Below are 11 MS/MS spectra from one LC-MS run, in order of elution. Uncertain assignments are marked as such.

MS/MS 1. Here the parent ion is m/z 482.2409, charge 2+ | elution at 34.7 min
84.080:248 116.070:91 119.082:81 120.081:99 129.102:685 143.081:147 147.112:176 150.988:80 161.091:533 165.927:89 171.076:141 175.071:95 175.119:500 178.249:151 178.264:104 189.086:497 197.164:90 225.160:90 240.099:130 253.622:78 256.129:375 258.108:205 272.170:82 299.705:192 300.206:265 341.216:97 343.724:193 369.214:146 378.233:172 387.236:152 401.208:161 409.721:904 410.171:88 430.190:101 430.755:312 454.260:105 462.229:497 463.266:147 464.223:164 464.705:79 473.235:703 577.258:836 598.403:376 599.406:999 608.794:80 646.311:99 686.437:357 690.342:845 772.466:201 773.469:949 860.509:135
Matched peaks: -
Top candidate: no confident match

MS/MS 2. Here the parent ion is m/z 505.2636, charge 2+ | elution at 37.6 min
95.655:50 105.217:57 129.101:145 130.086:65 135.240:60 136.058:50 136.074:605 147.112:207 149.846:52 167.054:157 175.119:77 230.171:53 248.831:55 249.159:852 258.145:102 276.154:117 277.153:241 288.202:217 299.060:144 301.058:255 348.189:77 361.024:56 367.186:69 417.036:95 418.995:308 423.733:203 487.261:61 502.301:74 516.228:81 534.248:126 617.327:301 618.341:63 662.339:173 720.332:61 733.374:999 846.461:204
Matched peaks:
147.112: y1
276.154: y2
534.248: y4
662.339: y5
733.374: y6
367.186: y6++
846.461: y7
423.733: y7++
277.153: b2
348.189: b3
129.101: y1-H2O
130.086: y1-NH3
258.145: y2-H2O
516.228: y4-H2O
249.159: a2
136.074: immonium Y
Top candidate: YLAKEEEK [strong, 90%]
PTMs: none
Calculated monoisotopic mass: 1008.5128 Da
Bonds covered: 6 of 7

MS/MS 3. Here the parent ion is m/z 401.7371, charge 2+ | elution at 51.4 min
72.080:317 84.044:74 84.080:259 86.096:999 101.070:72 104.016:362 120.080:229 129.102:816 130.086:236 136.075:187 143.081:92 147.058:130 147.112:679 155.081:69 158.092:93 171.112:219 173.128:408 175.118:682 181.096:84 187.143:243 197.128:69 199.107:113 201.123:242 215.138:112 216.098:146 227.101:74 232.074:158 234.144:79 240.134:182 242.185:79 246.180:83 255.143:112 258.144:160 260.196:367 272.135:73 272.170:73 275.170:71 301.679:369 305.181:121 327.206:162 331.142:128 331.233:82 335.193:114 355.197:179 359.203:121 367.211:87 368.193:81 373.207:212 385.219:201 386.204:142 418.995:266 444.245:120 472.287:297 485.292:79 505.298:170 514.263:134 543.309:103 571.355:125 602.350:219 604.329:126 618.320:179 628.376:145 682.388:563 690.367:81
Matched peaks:
147.112: y1
234.144: y2
335.193: y3
505.298: y5
602.350: y6
301.679: y6++
201.123: b2
355.197: b4
129.102: y1-H2O
130.086: y1-NH3
173.128: a2
84.080: immonium K-NH3
86.096: immonium L/I
Top candidate: LSPGITSK [strong, 85%]
PTMs: none
Calculated monoisotopic mass: 801.4596 Da
Bonds covered: 6 of 7

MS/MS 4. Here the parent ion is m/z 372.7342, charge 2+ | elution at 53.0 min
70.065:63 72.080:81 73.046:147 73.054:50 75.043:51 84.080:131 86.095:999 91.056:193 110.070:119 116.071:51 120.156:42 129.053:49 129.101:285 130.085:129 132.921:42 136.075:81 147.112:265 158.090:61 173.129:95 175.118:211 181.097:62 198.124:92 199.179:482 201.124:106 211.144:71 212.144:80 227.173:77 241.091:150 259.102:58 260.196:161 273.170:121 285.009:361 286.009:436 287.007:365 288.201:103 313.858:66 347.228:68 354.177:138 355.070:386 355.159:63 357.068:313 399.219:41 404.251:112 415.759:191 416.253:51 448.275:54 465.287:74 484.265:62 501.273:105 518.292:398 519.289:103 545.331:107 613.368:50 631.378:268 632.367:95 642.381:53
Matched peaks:
147.112: y1
260.196: y2
347.228: y3
404.251: y4
518.292: y5
631.378: y6
227.173: b2
129.101: y1-H2O
130.085: y1-NH3
501.273: y5-NH3
613.368: y6-H2O
199.179: a2
241.091: NGS-H2O internal
259.102: NGS internal
84.080: immonium K-NH3
86.095: immonium L/I
Top candidate: IINGSLK [strong, 95%]
PTMs: none
Calculated monoisotopic mass: 743.4541 Da
Bonds covered: 6 of 6

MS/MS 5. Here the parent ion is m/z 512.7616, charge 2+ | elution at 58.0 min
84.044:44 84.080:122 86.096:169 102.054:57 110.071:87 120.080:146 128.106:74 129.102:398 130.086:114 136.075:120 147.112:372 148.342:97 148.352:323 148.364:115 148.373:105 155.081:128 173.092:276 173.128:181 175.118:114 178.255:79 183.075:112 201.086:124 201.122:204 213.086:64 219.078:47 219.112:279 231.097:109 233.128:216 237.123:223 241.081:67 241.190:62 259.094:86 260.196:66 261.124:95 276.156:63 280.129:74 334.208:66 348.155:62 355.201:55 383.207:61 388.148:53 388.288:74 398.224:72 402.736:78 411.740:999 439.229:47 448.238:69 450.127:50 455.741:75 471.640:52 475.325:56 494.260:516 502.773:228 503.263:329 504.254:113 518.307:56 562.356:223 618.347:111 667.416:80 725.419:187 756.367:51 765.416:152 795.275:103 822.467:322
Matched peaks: -
Top candidate: not identified

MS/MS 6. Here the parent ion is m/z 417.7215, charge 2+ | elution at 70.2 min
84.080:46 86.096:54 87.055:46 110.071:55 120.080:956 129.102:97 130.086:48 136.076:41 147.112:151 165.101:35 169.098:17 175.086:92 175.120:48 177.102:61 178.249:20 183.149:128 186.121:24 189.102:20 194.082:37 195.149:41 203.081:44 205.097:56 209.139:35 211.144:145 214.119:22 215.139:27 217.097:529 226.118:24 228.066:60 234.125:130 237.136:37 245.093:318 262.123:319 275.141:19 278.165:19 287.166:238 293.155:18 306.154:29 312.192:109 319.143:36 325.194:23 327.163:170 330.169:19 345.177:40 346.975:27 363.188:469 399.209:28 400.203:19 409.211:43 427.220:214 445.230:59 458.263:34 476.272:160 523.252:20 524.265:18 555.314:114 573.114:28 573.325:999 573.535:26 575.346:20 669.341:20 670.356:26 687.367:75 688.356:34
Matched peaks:
147.112: y1
363.188: y3
476.272: y4
573.325: y5
287.166: y5++
687.367: y6
129.102: y1-H2O
130.086: y1-NH3
345.177: y3-H2O
458.263: y4-H2O
555.314: y5-H2O
278.165: y5-H2O++
245.093: b2-NH3
234.125: a2
409.211: parent-NH3++
183.149: PL-CO internal
211.144: PL internal
215.139: LT internal
312.192: PLT internal
330.169: LTD internal
427.220: PLTD internal
84.080: immonium K-NH3
86.096: immonium L/I
87.055: immonium N
120.080: immonium F
Top candidate: FNPLTDK [strong, 90%]
PTMs: none
Calculated monoisotopic mass: 833.4283 Da
Bonds covered: 5 of 6

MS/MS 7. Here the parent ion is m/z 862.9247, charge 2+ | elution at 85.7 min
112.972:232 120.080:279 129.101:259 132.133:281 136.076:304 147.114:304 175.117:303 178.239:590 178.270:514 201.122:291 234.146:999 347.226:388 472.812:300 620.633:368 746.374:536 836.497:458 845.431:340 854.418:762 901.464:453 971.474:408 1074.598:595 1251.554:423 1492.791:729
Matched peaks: -
Top candidate: not identified

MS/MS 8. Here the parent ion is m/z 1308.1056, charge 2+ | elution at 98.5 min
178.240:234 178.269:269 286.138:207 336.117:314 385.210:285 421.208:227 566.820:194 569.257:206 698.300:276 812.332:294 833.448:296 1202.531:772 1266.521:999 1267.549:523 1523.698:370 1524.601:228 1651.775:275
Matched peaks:
698.300: y5
812.332: y6
1266.521: y10
1523.698: y13
336.117: b3
833.448: b8
385.210: DGIV internal
569.257: PEEVN internal
Top candidate: YDGIVLATMGAGSLPEEVNETC[+71.0371]M[+15.9949]K [weak, 60%]

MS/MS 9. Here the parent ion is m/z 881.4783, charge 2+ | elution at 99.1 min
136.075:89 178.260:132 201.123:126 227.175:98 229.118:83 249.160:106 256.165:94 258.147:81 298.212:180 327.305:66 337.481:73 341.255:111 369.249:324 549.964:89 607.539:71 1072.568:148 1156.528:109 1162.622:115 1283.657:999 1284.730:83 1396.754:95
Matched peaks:
1162.622: y10
201.123: b2
258.147: b3
136.075: immonium Y
Top candidate: SLGASALLQVYNQVGNK [weak, 60%]

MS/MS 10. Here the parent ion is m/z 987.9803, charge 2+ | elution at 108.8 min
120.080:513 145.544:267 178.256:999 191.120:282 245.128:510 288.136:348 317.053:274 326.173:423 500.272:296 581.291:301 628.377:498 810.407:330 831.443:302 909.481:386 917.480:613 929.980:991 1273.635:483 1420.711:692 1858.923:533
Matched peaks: -
Top candidate: no reliable match

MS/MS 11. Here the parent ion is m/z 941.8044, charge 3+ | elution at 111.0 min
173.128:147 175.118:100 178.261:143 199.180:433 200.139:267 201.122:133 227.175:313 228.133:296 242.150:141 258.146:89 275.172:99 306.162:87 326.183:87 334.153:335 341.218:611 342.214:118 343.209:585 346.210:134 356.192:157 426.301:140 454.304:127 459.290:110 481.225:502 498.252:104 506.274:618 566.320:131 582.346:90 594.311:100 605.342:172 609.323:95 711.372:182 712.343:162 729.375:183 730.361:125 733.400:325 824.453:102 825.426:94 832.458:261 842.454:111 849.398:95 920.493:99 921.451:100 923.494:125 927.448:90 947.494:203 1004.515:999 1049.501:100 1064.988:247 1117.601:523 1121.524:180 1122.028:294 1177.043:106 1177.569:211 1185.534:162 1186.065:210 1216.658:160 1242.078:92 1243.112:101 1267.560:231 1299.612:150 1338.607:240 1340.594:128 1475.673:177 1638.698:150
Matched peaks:
275.172: y2
346.210: y3
459.290: y4
849.398: y7
1049.501: y9
1267.560: y11
1338.607: y12
1475.673: y13
1638.698: y14
1064.988: y18++
1121.524: y19++
1242.078: y21++
227.175: b2
341.218: b3
454.304: b4
258.146: y2-NH3
1177.043: y20-NH3++
199.180: a2
356.192: NIQ internal
1122.028: y19++ isotope
Top candidate: LLNIQIFETIYHASMEASC[+71.0371]ELAQK [strong, 90%]

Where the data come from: Conditions of this sample: organism: Saccharomyces cerevisiae. Proteins were digested with trypsin. The method of fragmentation was HCD.